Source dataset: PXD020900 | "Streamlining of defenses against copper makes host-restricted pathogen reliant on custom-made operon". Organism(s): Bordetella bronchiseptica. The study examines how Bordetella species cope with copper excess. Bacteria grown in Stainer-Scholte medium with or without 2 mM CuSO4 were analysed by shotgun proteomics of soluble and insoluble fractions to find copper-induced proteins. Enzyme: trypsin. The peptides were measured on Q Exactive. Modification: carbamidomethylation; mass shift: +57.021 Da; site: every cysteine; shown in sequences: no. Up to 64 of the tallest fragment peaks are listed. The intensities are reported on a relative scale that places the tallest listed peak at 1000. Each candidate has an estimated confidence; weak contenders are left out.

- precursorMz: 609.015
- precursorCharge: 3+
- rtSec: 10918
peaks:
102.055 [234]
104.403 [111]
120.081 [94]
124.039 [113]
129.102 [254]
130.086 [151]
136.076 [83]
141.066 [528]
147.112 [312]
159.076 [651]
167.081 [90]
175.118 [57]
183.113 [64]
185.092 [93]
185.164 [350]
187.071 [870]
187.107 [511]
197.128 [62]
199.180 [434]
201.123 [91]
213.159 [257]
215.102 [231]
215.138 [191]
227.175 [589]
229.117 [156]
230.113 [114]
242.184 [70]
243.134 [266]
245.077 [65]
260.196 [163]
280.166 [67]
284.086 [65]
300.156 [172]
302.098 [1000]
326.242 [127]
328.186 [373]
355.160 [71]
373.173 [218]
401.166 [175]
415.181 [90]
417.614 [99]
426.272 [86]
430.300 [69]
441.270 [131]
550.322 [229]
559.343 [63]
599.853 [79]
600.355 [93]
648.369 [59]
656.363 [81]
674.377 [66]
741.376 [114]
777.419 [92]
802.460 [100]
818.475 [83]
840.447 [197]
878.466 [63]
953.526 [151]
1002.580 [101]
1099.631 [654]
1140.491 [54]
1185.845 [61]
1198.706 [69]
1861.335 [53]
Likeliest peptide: GEDVIIVPSLKDEAVIK
Assignment confidence: 0.99
Modifications: none
Matched intensity: 54%
Cleavages seen: 12 of 16
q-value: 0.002
Protein's organism: Bordetella bronchiseptica
Neutral mass: 1824.023 Da
Peak labels:
m/z 147.11: y1
m/z 260.20: y2
m/z 430.30: y4
m/z 559.34: y5
m/z 674.38: y6
m/z 802.46: y7
m/z 1002.58: y9
m/z 1099.63: y10
m/z 550.32: y10++
m/z 1198.71: y11
m/z 599.85: y11++
m/z 187.07: b2
m/z 302.10: b3
m/z 401.17: b4
m/z 129.10: y1-H2O
m/z 130.09: y1-NH3
m/z 242.18: y2-H2O
m/z 656.36: y6-H2O
m/z 284.09: b3-H2O
m/z 159.08: a2
m/z 373.17: a4
m/z 300.16: int EAV
m/z 326.24: int VII
m/z 328.19: int DVI
m/z 415.18: int DEAV
m/z 426.27: int PSLK
m/z 441.27: int DVII
m/z 102.06: imm. E
m/z 600.36: y11++ iso1